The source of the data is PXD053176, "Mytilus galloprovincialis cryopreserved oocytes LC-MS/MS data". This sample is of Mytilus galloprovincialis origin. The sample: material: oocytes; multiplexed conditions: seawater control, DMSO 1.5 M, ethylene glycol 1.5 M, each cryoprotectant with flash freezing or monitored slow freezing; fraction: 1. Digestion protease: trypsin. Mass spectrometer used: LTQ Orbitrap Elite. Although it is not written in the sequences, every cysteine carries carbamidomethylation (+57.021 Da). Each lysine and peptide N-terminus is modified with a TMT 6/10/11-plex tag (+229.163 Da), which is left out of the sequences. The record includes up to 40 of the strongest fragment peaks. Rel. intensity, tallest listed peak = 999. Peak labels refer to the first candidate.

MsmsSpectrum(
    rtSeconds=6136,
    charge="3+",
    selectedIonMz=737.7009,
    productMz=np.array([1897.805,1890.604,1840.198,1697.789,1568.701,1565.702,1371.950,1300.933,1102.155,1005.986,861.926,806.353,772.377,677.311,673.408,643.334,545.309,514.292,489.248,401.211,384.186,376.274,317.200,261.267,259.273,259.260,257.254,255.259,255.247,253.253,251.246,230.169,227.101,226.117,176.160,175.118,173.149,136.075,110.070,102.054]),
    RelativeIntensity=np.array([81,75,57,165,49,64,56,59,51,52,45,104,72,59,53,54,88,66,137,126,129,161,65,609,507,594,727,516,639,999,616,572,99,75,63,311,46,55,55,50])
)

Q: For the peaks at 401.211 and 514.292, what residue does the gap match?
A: With a residue mass of 113.084, leucine or isoleucine (L/I) matches the gap of 113.081.

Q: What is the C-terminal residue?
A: The residue is arginine (R).

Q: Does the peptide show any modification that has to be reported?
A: No, none.

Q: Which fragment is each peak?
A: y1 +R (175.118), y3 +PE (401.211), y4 +L (514.292), y5 +E (643.334), y6 +E (772.377), y12++ (861.926), b3 +GSD (489.248), b5 +GM (677.311), b6 +E (806.353), b11 (1697.789), y3-NH3 (384.186), immonium E (102.054), whole tag (230.169)

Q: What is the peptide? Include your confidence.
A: GSDGMEFKEEELPER
P(correct): 99%

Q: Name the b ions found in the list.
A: b3, b5, b6 and b11.